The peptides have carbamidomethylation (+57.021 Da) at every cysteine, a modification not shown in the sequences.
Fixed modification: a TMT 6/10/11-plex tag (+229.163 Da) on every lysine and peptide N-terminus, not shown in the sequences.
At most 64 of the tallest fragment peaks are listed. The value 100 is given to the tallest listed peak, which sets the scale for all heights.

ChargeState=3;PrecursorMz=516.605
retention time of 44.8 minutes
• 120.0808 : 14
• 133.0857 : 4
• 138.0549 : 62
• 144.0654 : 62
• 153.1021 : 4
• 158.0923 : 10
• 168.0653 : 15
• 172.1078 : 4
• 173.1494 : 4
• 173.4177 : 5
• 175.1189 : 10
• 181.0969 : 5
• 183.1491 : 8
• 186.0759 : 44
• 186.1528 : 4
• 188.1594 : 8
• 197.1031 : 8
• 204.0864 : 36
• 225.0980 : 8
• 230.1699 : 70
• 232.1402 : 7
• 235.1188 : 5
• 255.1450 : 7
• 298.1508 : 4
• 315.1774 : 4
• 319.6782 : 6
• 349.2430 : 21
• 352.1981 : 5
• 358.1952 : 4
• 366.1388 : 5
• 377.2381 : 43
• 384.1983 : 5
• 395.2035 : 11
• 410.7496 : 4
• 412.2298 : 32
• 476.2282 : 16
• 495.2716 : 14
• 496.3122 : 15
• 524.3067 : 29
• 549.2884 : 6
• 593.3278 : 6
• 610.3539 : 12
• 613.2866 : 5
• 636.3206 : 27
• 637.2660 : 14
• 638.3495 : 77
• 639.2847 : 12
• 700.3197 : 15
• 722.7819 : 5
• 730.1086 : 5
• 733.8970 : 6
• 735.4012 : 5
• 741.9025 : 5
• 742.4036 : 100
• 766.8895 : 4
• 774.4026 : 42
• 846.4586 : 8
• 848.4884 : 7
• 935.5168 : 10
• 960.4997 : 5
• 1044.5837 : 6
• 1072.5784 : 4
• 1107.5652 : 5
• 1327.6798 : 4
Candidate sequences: {"FFNPISHPM[Oxidation]GR": "95%"}
Theoretical neutral mass: 1546.7918 Da | Intensity explained: 51% | Cleavages seen: 9 of 10 | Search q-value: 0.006 | Source protein: CD44 antigen (CD44, P16070) | Specificity: one end was not made by the enzyme | Stretches of unproven order: P8-M9
Ion assignments:
175.1189: y1
232.1402: y2
476.2282: y4
613.2866: y5
700.3197: y6
377.2381: b1
524.3067: b2
638.3495: b3
735.4012: b4
848.4884: b5
935.5168: b6
1072.5784: b7
158.0923: y1-NH3
315.1774: y3-CH4SO
412.2298: y4-CH4SO
549.2884: y5-CH4SO
636.3206: y6-CH4SO
846.4586: y8-CH4SO
960.4997: y9-CH4SO
1107.5652: y10-CH4SO
349.2430: a1
496.3122: a2
610.3539: a3
1044.5837: a7
495.2716: precursor-CH4SO+++
774.4026: precursor++
120.0808: Imm-F
230.1699: whole tag

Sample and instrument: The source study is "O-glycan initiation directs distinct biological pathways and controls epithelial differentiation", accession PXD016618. The biological material was derived from Homo sapiens. The study asks which biological pathways depend on each of the three main O-glycan initiating enzymes (GalNAc-T1, T2, T3) in keratinocytes. Isogenic HaCaT knockout lines were compared with wild type using transcriptomics, phosphoproteomics and differential O-glycoproteomics. These runs are high pH fractions of one TMT10plex-labelled mix of wild type and knockout clones, enriched for O-glycopeptides by Jacalin lectin. Experimental condition: run type: fraction series; strain: HaCaT; material: keratinocyte cell line; extract: Jacalin lectin enriched desialylated O-glycopeptides; method: TMT10plex, Orbitrap Fusion, HCD/ETD; mixed conditions: wild type, GALNT1 knockout, GALNT2 knockout, GALNT3 knockout (three clones each); fraction: high pH fraction 8. Proteins were cut into peptides with trypsin.